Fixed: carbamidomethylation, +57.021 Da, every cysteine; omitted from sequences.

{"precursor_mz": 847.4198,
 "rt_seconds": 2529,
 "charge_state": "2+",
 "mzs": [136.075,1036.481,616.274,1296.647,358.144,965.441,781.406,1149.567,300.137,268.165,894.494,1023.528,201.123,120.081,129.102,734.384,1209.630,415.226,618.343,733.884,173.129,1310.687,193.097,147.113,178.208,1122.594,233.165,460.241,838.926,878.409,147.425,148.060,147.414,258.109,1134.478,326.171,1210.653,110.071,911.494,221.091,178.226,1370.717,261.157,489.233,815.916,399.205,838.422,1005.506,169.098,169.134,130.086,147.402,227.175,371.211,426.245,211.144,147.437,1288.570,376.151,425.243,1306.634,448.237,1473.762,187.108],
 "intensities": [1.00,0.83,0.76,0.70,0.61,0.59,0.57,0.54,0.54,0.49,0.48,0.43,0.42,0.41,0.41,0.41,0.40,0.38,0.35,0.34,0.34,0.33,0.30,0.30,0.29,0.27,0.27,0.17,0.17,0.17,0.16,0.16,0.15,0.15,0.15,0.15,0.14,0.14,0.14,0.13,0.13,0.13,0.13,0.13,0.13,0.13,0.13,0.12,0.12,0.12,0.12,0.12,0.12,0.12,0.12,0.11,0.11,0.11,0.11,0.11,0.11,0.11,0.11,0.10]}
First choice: GYYTSVEIYGLDSVK - very strong
Modifications: none
Formula: C78H116N16O26
Precursor error: +0.2 ppm
Share of listed intensity explained: 33%
Order taken from the database: G1-Y2, G10-L11, D12-V14
Annotation: {"y1": 147.113, "y4": 448.237, "y6": 618.343, "y7": 781.406, "y8": 894.494, "y9": 1023.528, "y10": 1122.594, "y11": 1209.630, "y12": 1310.687, "y13": 1473.762, "b2": 221.091, "y1-H2O": 129.102, "y1-NH3": 130.086, "y9-H2O": 1005.506, "a2": 193.097, "precursor-H2O^2": 838.422, "imm Y": 136.075, "precursor-H2O^2 iso1": 838.926, "y11 iso1": 1210.653}

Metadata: Experimental condition: run type: standard; material: synthetic tryptic peptide pool. Note that the data were acquired on Orbitrap Fusion ETD with HCD fragmentation. Source: synthetic peptides.